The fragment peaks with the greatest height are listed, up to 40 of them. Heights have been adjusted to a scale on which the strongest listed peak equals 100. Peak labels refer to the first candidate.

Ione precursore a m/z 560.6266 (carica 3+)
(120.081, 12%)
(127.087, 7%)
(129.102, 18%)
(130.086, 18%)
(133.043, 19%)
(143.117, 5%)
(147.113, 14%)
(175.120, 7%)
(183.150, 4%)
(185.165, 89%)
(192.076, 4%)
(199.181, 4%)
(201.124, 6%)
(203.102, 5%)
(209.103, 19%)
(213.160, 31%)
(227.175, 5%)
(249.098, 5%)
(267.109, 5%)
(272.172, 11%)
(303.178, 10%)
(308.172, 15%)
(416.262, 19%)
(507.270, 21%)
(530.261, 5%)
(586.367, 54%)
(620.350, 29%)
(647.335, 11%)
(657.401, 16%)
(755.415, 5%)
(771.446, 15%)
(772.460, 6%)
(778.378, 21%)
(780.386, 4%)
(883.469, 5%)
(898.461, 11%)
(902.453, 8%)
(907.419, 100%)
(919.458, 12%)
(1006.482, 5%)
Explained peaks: 175.12 (y1), 303.18 (y2), 416.26 (y3), 586.37 (y5), 657.40 (y6), 771.45 (y7), 209.10 (b2), 308.17 (b3), 507.27 (b5), 620.35 (b6), 780.39 (b7), 883.47 (y8-NH3), 133.04 (imm. C(cam))
Interpretation: AHVAQLC(cam)ENAGLLQR
Est. probability: 0.99
Mods: carbamidomethylation on C7
Monoisotopic mass: 1678.8573 Da
Mass error: +0.4 ppm
Cleavages seen: 11 of 14
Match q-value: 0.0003
Source protein: Clathrin heavy chain (NEMVEDRAFT_v1g163153, A7RVC0)
Location: 612-626
Observed mass: 1678.858 Da

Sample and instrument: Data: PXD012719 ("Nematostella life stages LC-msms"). Species of origin: Nematostella vectensis. The digest was prepared with trypsin. The data come from Q Exactive. These are deconvoluted peaks, so an ion of higher charge, the precursor included, can appear at its 1+ m/z.